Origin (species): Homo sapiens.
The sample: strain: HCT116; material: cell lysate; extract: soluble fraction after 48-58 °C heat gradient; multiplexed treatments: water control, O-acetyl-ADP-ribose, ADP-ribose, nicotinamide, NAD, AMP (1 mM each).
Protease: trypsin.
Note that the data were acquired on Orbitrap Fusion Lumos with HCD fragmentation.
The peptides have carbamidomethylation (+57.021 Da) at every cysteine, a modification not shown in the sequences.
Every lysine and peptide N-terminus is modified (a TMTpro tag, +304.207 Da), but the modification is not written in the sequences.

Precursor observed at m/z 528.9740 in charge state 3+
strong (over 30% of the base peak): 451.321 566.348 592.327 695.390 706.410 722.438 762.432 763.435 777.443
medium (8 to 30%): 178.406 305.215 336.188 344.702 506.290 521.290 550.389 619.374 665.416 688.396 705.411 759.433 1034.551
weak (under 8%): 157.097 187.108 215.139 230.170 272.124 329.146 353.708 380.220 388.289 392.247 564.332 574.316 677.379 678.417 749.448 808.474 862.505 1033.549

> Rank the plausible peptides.
  SNLSALEDK (99%)

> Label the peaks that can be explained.
mz,ion
451.321,y1
566.348,y2
695.390,y3
808.474,y4
392.247,b1
506.290,b2
619.374,b3
706.410,b4
777.443,b5
677.379,y3-H2O
688.396,b4-H2O
759.433,b5-H2O
749.448,a5
305.215,whole tag

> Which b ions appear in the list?
b1, b2, b3, b4 and b5.

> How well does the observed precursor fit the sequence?
Computed m/z 528.9745, giving -0.9 ppm error.